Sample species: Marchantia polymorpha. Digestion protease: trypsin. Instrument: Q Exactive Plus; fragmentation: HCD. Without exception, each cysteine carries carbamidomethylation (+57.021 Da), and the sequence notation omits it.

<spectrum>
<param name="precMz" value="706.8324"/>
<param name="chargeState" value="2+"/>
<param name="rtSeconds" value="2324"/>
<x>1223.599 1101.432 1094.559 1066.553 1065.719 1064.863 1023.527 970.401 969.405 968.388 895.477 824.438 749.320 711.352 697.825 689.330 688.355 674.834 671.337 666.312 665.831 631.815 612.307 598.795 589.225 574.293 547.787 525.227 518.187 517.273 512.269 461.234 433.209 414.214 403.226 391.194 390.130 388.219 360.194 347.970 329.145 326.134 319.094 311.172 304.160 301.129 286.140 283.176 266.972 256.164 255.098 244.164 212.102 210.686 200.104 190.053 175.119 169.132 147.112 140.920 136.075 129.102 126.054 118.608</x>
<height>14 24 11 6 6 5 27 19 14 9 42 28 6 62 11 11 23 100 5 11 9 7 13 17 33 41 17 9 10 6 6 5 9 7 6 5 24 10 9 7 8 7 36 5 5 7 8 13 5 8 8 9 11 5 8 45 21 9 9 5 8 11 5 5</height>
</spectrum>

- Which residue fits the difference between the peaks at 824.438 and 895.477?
  Delta = 71.039; match: alanine (A) (residue mass 71.037).

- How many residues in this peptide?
  Residues: 12.

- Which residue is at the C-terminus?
  Arginine (R).

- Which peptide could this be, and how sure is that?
  1. [Acetyl]-M[Oxidation]EAQALHGNVER 99%

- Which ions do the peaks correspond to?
  y1 175.119
b1 190.053
int AQ 200.104
b2-CH4SO 255.098
y2 304.160
b2 319.094
b3-CH4SO 326.134
int EAQ 329.145
b3 390.130
y3 403.226
y9²⁺ 512.269
y4 517.273
b4 518.187
b5-CH4SO 525.227
y10²⁺ 547.787
y5 574.293
b5 589.225
y11²⁺ 612.307
precursor-CH4SO²⁺ 674.834
precursor-H2O²⁺ 697.825
y6 711.352
y7 824.438
y8 895.477
y9 1023.527
y10 1094.559
y11 1223.599